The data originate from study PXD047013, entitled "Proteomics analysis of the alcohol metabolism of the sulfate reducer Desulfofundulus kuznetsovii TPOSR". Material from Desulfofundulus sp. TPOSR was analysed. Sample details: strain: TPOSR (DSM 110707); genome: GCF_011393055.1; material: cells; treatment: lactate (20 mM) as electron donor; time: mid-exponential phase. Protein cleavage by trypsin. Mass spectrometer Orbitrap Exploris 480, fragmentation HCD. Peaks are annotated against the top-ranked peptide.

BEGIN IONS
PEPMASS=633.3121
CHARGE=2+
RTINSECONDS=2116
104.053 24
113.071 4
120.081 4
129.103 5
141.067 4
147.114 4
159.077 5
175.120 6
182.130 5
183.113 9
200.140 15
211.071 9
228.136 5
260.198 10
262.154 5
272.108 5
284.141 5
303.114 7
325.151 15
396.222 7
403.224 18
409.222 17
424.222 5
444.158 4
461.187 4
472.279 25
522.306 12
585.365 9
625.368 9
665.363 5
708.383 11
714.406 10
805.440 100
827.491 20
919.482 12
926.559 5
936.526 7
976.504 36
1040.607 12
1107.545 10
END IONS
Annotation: 175.12 -> y1, 262.15 -> y2, 409.22 -> y3, 522.31 -> y4, 708.38 -> y5, 805.44 -> y6, 403.22 -> y6++, 919.48 -> y7, 976.50 -> y8, 1107.55 -> y9, 159.08 -> b2, 461.19 -> b5, 141.07 -> b2-H2O, 272.11 -> b3-H2O, 444.16 -> b5-NH3, 284.14 -> int PW, 303.11 -> int MGN, 104.05 -> imm. M, 120.08 -> imm. F
Peptide: ASMGNPWIFSR, probability 0.99
Mods: none | Precursor mass error: +5.8 ppm | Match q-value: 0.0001